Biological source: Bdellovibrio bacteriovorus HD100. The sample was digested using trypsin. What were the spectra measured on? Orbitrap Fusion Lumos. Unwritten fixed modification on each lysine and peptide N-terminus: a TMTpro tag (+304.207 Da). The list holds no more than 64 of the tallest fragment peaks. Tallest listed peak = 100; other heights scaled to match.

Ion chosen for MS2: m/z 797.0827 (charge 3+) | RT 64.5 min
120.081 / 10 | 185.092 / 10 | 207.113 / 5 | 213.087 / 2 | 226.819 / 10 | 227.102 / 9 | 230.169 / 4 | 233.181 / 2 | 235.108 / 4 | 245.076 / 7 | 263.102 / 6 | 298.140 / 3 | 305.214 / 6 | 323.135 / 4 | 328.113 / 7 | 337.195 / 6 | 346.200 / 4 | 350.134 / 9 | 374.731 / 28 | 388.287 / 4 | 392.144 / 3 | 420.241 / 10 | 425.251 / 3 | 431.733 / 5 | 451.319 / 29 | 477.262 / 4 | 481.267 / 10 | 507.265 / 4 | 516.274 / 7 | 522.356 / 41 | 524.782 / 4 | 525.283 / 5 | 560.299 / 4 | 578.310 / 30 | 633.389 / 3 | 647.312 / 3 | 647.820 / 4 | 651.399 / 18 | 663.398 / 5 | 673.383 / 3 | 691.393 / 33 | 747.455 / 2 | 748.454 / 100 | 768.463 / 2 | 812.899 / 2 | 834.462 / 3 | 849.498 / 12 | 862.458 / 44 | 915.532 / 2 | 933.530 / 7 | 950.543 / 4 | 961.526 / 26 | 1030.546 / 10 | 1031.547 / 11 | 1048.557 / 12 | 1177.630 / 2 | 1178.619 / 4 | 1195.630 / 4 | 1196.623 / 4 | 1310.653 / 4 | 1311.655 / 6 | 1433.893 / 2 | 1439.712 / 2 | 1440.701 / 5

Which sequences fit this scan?
DGTIGNVSFDETTPEAK
Confidence: secure, 99%
Not ruled out: nothing close

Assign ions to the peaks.
748.45 (y4), 862.46 (b6), 522.36 (y2), 691.39 (b4), 578.31 (b3), 451.32 (y1), 374.73 (y4^2), 961.53 (b7), 651.40 (y3), 1048.56 (b8), 849.50 (y5), 1031.55 (b8-18+i), 420.24 (b1), 120.08 (immonium F), 1030.55 (b8-18), 350.13 (int SFD), 227.10 (int PE), 245.08 (int DE), 933.53 (a7), 263.10 (int FD), 305.21 (intact tag), 1311.66 (b10+i), 663.40 (a4), 207.11 (int SF-28), 560.30 (b3-18), 1196.62 (b9+i), 950.54 (y6), 1310.65 (b10), 235.11 (int SF), 1195.63 (b9), 477.26 (b2), 673.38 (b4-18), 392.14 (int FDE), 633.39 (y3-18), 425.25 (y5^2), 834.46 (a6), 298.14 (int PEA), 812.90 (y12-17^2)

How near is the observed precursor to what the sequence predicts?
A theoretical m/z of 797.0841 puts the error at -1.8 ppm.

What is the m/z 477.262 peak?
The peak at m/z 477.262 is the ion b2, which here means the first 2 residues (DG), charge 1+.

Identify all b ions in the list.
b1, b2, b3, b4, b6, b7, b8, b9 and b10.

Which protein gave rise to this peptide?
Uncharacterized protein (Bd2383, Q6MKK5), residues 111 to 127.